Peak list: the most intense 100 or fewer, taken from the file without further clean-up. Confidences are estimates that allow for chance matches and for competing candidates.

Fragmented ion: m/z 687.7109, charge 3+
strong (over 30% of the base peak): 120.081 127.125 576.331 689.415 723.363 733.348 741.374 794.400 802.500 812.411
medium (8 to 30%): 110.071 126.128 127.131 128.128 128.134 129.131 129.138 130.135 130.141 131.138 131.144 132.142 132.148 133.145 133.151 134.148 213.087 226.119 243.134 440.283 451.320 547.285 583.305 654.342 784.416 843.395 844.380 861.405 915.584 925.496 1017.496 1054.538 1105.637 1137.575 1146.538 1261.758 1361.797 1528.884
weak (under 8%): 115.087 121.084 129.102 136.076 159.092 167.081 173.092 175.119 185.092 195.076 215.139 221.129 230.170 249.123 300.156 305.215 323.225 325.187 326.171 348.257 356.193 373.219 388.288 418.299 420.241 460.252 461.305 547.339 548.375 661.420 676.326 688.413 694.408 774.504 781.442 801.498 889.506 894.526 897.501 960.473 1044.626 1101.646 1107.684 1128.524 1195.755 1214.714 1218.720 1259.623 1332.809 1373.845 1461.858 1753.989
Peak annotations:
126.13	reporter ion
127.13	reporter ion
127.13	reporter ion
128.13	reporter ion
128.13	reporter ion
129.13	reporter ion
129.14	reporter ion
130.14	reporter ion
130.14	reporter ion
131.14	reporter ion
131.14	reporter ion
132.14	reporter ion
132.15	reporter ion
133.15	reporter ion
133.15	reporter ion
134.15	reporter ion
175.12	y1+
300.16	internal LEG
305.22	cleaved tag
356.19	y3-NH3+
373.22	y3+
460.25	y4+
461.31	b2+
547.29	y5+
576.33	b3+
661.42	a4+
676.33	y6+
689.42	b4+
733.35	y7+
774.50	a5+
802.50	b5+
843.40	y8-H2O+
844.38	y8-NH3+
861.41	y8+
915.58	b6+
960.47	y9+
1017.50	y10+
1044.63	b7+
1101.65	b8+
1128.52	y11-H2O+
1146.54	y11+
1259.62	y12+
Top candidate: [+304.2071]-GVDLLLEGVQGESSPTR
Confidence: 0.99
Elemental formula: C82[13C]7H150N22[15N]2O31
Theoretical neutral mass: 2060.1074 Da
Error: +1.7 ppm
Cleavages seen: 14 of 16
Source protein: Ribosomal protein S6 kinase delta-1 (Rps6kc1, A0A0G2KB60)
Taxon: Rattus norvegicus
Precursor neutral mass: 2060.111 Da

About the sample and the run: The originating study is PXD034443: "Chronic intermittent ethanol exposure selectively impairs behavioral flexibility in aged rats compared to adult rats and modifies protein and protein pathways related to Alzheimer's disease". Derived from Rattus norvegicus. Conditions of this sample: material: hippocampus; time: young adult (8 weeks old at start); tmt mix: ethanol gavage and water gavage rats; fraction: 23. Peptides were produced with trypsin as the protease. Mass spectrometer: Q Exactive HF.